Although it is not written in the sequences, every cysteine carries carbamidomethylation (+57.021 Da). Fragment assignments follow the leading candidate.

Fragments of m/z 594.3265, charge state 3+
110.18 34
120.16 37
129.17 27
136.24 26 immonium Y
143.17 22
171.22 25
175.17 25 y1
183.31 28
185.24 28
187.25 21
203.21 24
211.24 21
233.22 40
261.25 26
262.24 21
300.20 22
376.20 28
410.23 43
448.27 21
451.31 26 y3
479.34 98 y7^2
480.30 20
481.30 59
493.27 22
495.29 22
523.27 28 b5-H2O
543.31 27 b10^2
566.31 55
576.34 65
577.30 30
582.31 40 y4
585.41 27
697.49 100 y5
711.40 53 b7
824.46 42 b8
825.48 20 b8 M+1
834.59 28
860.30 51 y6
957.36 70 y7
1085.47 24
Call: KIGLELGLPYDMLYR (confident)
Chemical formula: C83H133N19O22S
Calculated mass: 1779.9593 Da
Mass error: -0.9 ppm
Share of listed intensity explained: 42%
Bonds covered: 7 of 14
Residues whose order the peaks leave open: K1-G7, L13-Y14

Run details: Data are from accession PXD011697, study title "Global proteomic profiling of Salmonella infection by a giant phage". Organism of origin: Salmonella phage SPN3US. The protein sample was treated with trypsin for digestion. Acquisition instrument: Orbitrap Fusion Lumos. Fragment masses are of low resolution, good to about 0.5 m/z.